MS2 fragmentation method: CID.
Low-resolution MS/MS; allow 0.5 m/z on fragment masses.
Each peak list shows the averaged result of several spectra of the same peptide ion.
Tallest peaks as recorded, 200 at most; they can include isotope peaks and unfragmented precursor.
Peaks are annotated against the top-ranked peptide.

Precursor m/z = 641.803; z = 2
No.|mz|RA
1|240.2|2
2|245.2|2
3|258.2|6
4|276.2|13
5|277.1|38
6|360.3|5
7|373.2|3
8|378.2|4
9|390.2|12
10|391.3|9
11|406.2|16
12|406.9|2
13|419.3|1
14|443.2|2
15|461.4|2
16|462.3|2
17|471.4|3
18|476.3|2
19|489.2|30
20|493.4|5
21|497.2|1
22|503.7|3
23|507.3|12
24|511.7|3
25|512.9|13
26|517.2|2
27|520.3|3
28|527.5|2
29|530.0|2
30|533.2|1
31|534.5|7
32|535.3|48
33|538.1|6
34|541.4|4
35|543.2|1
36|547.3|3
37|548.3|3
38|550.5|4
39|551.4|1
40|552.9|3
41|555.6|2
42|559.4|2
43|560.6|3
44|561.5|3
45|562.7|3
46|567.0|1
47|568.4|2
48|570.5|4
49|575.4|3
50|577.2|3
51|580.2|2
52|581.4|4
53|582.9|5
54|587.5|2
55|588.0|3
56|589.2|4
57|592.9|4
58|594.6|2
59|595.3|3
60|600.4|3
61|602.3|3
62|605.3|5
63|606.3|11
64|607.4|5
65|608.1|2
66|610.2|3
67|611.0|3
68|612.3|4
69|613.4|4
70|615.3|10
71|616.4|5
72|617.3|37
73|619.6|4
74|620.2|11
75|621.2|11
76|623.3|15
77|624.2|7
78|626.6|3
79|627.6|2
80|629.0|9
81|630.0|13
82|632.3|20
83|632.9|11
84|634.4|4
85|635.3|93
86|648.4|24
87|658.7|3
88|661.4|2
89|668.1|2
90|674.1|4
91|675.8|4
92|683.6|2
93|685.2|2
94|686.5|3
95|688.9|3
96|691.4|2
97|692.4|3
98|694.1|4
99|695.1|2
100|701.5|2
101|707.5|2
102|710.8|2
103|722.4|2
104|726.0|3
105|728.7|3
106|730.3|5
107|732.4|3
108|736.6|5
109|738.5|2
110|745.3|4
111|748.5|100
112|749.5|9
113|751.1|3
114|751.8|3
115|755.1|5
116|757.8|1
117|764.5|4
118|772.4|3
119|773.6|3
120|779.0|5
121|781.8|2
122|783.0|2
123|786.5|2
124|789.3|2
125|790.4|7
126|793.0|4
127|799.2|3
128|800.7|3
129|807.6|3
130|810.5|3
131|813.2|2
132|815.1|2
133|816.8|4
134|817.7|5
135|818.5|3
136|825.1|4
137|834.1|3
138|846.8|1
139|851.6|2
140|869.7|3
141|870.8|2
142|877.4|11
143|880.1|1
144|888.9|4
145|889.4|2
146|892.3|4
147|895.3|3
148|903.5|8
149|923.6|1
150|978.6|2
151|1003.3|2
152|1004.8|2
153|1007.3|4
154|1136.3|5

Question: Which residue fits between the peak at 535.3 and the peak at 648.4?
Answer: Observed 113.1, residue mass 113.1, matched to leucine or isoleucine (L/I).

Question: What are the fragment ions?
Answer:
276.2: y2
635.3: y5
748.5: y6
877.4: y7
512.9: y8++
406.2: b3
535.3: b4
648.4: b5
258.2: y2-H2O
520.3: y4-H2O
617.3: y5-H2O
378.2: a3
507.3: a4
632.9: parent-H2O++
749.5: y6 isotope

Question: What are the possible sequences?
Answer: Q[-17.0265]FFELPFDEK
Conf.: 99%

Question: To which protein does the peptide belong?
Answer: Sexual differentiation process protein isp7 (isp7, P40902), residues 79 to 88.